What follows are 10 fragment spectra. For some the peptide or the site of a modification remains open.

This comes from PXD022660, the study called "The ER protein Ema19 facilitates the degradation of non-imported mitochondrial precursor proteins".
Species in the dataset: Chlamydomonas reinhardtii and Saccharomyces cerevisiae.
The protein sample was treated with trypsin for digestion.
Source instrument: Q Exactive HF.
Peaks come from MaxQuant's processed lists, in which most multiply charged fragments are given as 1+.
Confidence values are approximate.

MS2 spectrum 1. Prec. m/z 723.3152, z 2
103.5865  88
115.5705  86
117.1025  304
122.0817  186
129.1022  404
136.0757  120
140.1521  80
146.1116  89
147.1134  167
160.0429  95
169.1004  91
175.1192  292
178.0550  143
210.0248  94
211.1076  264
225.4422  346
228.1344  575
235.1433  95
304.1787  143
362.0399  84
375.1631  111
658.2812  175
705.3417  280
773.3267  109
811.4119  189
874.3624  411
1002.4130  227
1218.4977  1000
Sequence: VQSEGATDTSC[Carbamidomethyl]YK, probability 99%
Ions assigned:
103.5865  88 (?)
115.5705  86 (?)
117.1025  304 (?)
122.0817  186 (?)
129.1022  404 (y1-H2O)
136.0757  120 (imm Y)
140.1521  80 (?)
146.1116  89 (?)
147.1134  167 (y1)
160.0429  95 (?)
169.1004  91 (?)
175.1192  292 (?)
178.0550  143 (?)
210.0248  94 (?)
211.1076  264 (b2-NH3)
225.4422  346 (?)
228.1344  575 (b2)
235.1433  95 (?)
304.1787  143 (?)
362.0399  84 (?)
375.1631  111 (?)
658.2812  175 (y5)
705.3417  280 (?)
773.3267  109 (y6)
811.4119  189 (?)
874.3624  411 (y7)
1002.4130  227 (y9)
1218.4977  1000 (y11)

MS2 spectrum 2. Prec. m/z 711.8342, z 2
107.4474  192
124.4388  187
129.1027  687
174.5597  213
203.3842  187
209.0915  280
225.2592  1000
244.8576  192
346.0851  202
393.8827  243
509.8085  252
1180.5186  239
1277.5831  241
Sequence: KNTNVAC[Carbamidomethyl]VNC[Carbamidomethyl]SR, probability 60%
Ions assigned:
107.4474  192 (?)
124.4388  187 (?)
129.1027  687 (?)
174.5597  213 (?)
203.3842  187 (?)
209.0915  280 (?)
225.2592  1000 (?)
244.8576  192 (?)
346.0851  202 (?)
393.8827  243 (?)
509.8085  252 (?)
1180.5186  239 (y10)
1277.5831  241 (?)

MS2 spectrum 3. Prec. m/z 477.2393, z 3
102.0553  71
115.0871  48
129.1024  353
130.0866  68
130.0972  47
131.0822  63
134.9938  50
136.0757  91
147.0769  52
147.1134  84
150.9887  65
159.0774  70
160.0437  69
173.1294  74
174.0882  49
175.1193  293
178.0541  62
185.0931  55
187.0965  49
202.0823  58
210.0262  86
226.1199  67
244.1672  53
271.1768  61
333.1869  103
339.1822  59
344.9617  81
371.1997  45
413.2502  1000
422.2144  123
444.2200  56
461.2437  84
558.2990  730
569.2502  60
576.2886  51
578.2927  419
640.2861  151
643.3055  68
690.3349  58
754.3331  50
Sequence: QTGNKEVDPQSAR, probability 90%
Ions assigned:
102.0553  71 (imm E)
115.0871  48 (?)
129.1024  353 (?)
130.0866  68 (?)
130.0972  47 (?)
131.0822  63 (?)
134.9938  50 (?)
136.0757  91 (?)
147.0769  52 (?)
147.1134  84 (?)
150.9887  65 (?)
159.0774  70 (?)
160.0437  69 (?)
173.1294  74 (?)
174.0882  49 (?)
175.1193  293 (y1)
178.0541  62 (?)
185.0931  55 (?)
187.0965  49 (?)
202.0823  58 (?)
210.0262  86 (?)
226.1199  67 (?)
244.1672  53 (?)
271.1768  61 (?)
333.1869  103 (y3)
339.1822  59 (?)
344.9617  81 (?)
371.1997  45 (?)
413.2502  1000 (?)
422.2144  123 (?)
444.2200  56 (y4-NH3)
461.2437  84 (y4)
558.2990  730 (y5)
569.2502  60 (?)
576.2886  51 (?)
578.2927  419 (?)
640.2861  151 (?)
643.3055  68 (?)
690.3349  58 (?)
754.3331  50 (?)

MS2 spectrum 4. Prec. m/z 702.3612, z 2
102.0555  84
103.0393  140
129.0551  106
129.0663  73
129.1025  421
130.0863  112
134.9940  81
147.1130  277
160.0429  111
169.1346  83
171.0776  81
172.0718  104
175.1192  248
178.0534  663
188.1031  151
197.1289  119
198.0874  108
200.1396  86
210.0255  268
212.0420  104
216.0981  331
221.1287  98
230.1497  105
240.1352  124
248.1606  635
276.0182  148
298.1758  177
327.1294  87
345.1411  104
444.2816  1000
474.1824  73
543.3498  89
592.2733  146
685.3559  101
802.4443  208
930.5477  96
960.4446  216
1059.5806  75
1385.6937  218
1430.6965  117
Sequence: QSEEGGLWGLLSK, probability 90%
Ions assigned:
102.0555  84 (imm E)
103.0393  140 (?)
129.0551  106 (?)
129.0663  73 (?)
129.1025  421 (y1-H2O)
130.0863  112 (y1-NH3)
134.9940  81 (?)
147.1130  277 (y1)
160.0429  111 (?)
169.1346  83 (?)
171.0776  81 (?)
172.0718  104 (?)
175.1192  248 (?)
178.0534  663 (?)
188.1031  151 (a2)
197.1289  119 (?)
198.0874  108 (b2-H2O)
200.1396  86 (?)
210.0255  268 (?)
212.0420  104 (?)
216.0981  331 (b2)
221.1287  98 (?)
230.1497  105 (?)
240.1352  124 (?)
248.1606  635 (?)
276.0182  148 (?)
298.1758  177 (?)
327.1294  87 (b3-H2O)
345.1411  104 (b3)
444.2816  1000 (?)
474.1824  73 (b4)
543.3498  89 (?)
592.2733  146 (?)
685.3559  101 (?)
802.4443  208 (?)
930.5477  96 (y9)
960.4446  216 (?)
1059.5806  75 (y10)
1385.6937  218 (?)
1430.6965  117 (?)

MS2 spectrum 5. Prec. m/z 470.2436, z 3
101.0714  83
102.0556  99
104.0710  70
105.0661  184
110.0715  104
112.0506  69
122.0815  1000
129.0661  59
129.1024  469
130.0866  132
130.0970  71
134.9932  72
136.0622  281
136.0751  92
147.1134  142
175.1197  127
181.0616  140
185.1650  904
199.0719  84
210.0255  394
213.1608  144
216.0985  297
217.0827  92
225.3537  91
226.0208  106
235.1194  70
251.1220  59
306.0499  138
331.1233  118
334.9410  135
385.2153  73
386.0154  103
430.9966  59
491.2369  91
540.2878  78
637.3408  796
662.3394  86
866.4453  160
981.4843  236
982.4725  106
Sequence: VISQDTQPHQQK, probability 99%
Ions assigned:
101.0714  83 (imm Q)
102.0556  99 (?)
104.0710  70 (?)
105.0661  184 (?)
110.0715  104 (imm H)
112.0506  69 (?)
122.0815  1000 (?)
129.0661  59 (?)
129.1024  469 (y1-H2O)
130.0866  132 (y1-NH3)
130.0970  71 (?)
134.9932  72 (?)
136.0622  281 (?)
136.0751  92 (?)
147.1134  142 (y1)
175.1197  127 (?)
181.0616  140 (?)
185.1650  904 (a2)
199.0719  84 (?)
210.0255  394 (?)
213.1608  144 (b2)
216.0985  297 (?)
217.0827  92 (?)
225.3537  91 (?)
226.0208  106 (?)
235.1194  70 (?)
251.1220  59 (?)
306.0499  138 (?)
331.1233  118 (int SQD)
334.9410  135 (?)
385.2153  73 (?)
386.0154  103 (?)
430.9966  59 (?)
491.2369  91 (y8 2+)
540.2878  78 (y4)
637.3408  796 (y5)
662.3394  86 (?)
866.4453  160 (y7)
981.4843  236 (y8)
982.4725  106 (?)

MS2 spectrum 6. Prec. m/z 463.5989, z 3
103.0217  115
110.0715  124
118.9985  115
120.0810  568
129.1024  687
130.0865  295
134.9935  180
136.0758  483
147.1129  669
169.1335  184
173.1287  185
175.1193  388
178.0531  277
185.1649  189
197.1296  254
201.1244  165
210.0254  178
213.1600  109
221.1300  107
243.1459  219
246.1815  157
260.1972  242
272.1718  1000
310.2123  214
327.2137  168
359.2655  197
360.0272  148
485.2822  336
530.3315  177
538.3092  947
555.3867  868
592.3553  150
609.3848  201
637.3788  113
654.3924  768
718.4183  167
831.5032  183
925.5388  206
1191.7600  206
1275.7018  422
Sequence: ISNDKLEVMVIK, probability 99%
Ions assigned:
103.0217  115 (?)
110.0715  124 (?)
118.9985  115 (?)
120.0810  568 (?)
129.1024  687 (y1-H2O)
130.0865  295 (y1-NH3)
134.9935  180 (?)
136.0758  483 (?)
147.1129  669 (y1)
169.1335  184 (?)
173.1287  185 (a2)
175.1193  388 (?)
178.0531  277 (?)
185.1649  189 (?)
197.1296  254 (?)
201.1244  165 (b2)
210.0254  178 (?)
213.1600  109 (?)
221.1300  107 (?)
243.1459  219 (?)
246.1815  157 (?)
260.1972  242 (y2)
272.1718  1000 (?)
310.2123  214 (?)
327.2137  168 (?)
359.2655  197 (y3)
360.0272  148 (?)
485.2822  336 (?)
530.3315  177 (?)
538.3092  947 (?)
555.3867  868 (?)
592.3553  150 (?)
609.3848  201 (?)
637.3788  113 (?)
654.3924  768 (?)
718.4183  167 (y6)
831.5032  183 (y7)
925.5388  206 (?)
1191.7600  206 (?)
1275.7018  422 (y11)

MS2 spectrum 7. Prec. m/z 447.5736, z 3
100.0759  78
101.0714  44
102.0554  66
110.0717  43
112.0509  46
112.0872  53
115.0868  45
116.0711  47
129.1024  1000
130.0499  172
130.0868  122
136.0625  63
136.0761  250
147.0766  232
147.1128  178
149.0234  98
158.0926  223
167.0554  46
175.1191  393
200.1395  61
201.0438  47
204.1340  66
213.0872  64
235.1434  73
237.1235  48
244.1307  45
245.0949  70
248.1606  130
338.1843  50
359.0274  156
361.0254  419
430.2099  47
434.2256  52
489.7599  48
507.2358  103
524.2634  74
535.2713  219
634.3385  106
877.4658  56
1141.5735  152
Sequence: AKYTDKVTGETK, probability 99%
Ions assigned:
100.0759  78 (?)
101.0714  44 (?)
102.0554  66 (imm E)
110.0717  43 (?)
112.0509  46 (?)
112.0872  53 (?)
115.0868  45 (?)
116.0711  47 (y2-NH3 2+)
129.1024  1000 (y1-H2O)
130.0499  172 (?)
130.0868  122 (y1-NH3)
136.0625  63 (?)
136.0761  250 (imm Y)
147.0766  232 (?)
147.1128  178 (y1)
149.0234  98 (?)
158.0926  223 (?)
167.0554  46 (?)
175.1191  393 (?)
200.1395  61 (b2)
201.0438  47 (?)
204.1340  66 (?)
213.0872  64 (?)
235.1434  73 (?)
237.1235  48 (?)
244.1307  45 (?)
245.0949  70 (?)
248.1606  130 (y2)
338.1843  50 (?)
359.0274  156 (?)
361.0254  419 (?)
430.2099  47 (?)
434.2256  52 (y4)
489.7599  48 (y9 2+)
507.2358  103 (?)
524.2634  74 (?)
535.2713  219 (y5)
634.3385  106 (y6)
877.4658  56 (y8)
1141.5735  152 (y10)

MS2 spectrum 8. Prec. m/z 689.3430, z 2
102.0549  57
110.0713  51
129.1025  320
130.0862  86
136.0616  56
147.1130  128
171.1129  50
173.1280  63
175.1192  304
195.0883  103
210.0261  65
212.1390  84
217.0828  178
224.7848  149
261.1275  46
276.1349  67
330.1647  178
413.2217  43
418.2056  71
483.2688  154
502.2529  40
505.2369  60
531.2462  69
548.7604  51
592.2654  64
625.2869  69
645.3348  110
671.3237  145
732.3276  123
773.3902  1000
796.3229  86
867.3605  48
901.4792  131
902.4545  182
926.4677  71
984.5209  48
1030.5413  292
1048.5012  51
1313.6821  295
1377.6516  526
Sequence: SELM[Oxidation]KPNAQSTR, probability 90%
Ions assigned:
102.0549  57 (imm E)
110.0713  51 (?)
129.1025  320 (?)
130.0862  86 (?)
136.0616  56 (?)
147.1130  128 (?)
171.1129  50 (?)
173.1280  63 (?)
175.1192  304 (y1)
195.0883  103 (?)
210.0261  65 (?)
212.1390  84 (?)
217.0828  178 (b2)
224.7848  149 (?)
261.1275  46 (?)
276.1349  67 (?)
330.1647  178 (b3)
413.2217  43 (?)
418.2056  71 (?)
483.2688  154 (?)
502.2529  40 (?)
505.2369  60 (?)
531.2462  69 (?)
548.7604  51 (?)
592.2654  64 (?)
625.2869  69 (?)
645.3348  110 (?)
671.3237  145 (?)
732.3276  123 (?)
773.3902  1000 (y7)
796.3229  86 (?)
867.3605  48 (?)
901.4792  131 (y8)
902.4545  182 (?)
926.4677  71 (?)
984.5209  48 (y9-CH4SO)
1030.5413  292 (?)
1048.5012  51 (y9)
1313.6821  295 (?)
1377.6516  526 (?)

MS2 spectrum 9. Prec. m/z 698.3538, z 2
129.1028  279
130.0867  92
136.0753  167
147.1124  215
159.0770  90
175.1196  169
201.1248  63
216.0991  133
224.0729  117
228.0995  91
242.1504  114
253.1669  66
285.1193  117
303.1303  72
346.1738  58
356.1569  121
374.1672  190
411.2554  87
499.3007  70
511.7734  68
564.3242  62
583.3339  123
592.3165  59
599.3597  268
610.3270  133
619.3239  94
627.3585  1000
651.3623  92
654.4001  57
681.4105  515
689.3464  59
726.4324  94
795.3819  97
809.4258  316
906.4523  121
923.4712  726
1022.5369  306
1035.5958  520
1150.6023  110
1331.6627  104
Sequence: ASSGAVNGTSFNRK, probability 99%
Ions assigned:
129.1028  279 (y1-H2O)
130.0867  92 (y1-NH3)
136.0753  167 (?)
147.1124  215 (y1)
159.0770  90 (b2)
175.1196  169 (?)
201.1248  63 (?)
216.0991  133 (int SGA)
224.0729  117 (?)
228.0995  91 (b3-H2O)
242.1504  114 (?)
253.1669  66 (?)
285.1193  117 (b4-H2O)
303.1303  72 (b4)
346.1738  58 (a5)
356.1569  121 (b5-H2O)
374.1672  190 (b5)
411.2554  87 (?)
499.3007  70 (?)
511.7734  68 (y9 2+)
564.3242  62 (y4)
583.3339  123 (?)
592.3165  59 (?)
599.3597  268 (?)
610.3270  133 (?)
619.3239  94 (y12 2+)
627.3585  1000 (?)
651.3623  92 (y5)
654.4001  57 (?)
681.4105  515 (?)
689.3464  59 (p-H2O 2+)
726.4324  94 (?)
795.3819  97 (?)
809.4258  316 (y7)
906.4523  121 (y8-NH3)
923.4712  726 (y8)
1022.5369  306 (y9)
1035.5958  520 (?)
1150.6023  110 (y11)
1331.6627  104 (?)

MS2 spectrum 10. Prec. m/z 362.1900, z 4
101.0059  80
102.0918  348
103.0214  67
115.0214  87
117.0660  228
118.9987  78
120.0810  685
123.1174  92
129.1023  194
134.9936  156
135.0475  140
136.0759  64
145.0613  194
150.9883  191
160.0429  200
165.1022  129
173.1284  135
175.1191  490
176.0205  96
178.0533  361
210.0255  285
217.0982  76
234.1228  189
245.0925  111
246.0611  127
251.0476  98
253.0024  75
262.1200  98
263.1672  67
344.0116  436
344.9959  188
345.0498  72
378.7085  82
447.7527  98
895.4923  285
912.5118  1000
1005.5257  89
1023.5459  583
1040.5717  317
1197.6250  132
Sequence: GSNFQGSSRPPRR, probability 90%
Ions assigned:
101.0059  80 (?)
102.0918  348 (?)
103.0214  67 (?)
115.0214  87 (?)
117.0660  228 (a2)
118.9987  78 (?)
120.0810  685 (imm F)
123.1174  92 (?)
129.1023  194 (?)
134.9936  156 (?)
135.0475  140 (?)
136.0759  64 (?)
145.0613  194 (b2)
150.9883  191 (?)
160.0429  200 (?)
165.1022  129 (?)
173.1284  135 (?)
175.1191  490 (y1)
176.0205  96 (?)
178.0533  361 (?)
210.0255  285 (?)
217.0982  76 (?)
234.1228  189 (int NF-CO)
245.0925  111 (?)
246.0611  127 (?)
251.0476  98 (?)
253.0024  75 (?)
262.1200  98 (int NF)
263.1672  67 (y4 2+)
344.0116  436 (?)
344.9959  188 (?)
345.0498  72 (?)
378.7085  82 (?)
447.7527  98 (y8-H2O 2+)
895.4923  285 (y8-NH3)
912.5118  1000 (y8)
1005.5257  89 (?)
1023.5459  583 (y9-NH3)
1040.5717  317 (y9)
1197.6250  132 (?)